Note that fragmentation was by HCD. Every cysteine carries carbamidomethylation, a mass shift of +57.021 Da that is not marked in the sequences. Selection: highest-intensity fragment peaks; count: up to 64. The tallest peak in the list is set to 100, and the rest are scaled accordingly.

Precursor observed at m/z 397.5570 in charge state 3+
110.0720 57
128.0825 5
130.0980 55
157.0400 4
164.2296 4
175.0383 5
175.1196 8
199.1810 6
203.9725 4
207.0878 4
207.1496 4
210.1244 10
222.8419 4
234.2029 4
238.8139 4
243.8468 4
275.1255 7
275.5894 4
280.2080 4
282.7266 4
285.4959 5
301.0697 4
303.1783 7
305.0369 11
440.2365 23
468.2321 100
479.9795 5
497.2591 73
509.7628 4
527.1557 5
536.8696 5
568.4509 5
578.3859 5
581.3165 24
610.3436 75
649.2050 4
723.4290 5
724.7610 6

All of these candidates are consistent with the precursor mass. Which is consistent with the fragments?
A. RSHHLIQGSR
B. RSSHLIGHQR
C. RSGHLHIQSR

Choice B, RSSHLIGHQR. Matching b and y ions: 1 for A, 8 for B and 1 for C.

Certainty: 0.99
Assignments:
  110.07 imm(H)
  175.12 y(1)+
  303.18 y(2)+
  440.24 y(3)+
  468.23 b(4)+
  497.26 y(4)+
  581.32 b(5)+
  610.34 y(5)+
  723.43 y(6)+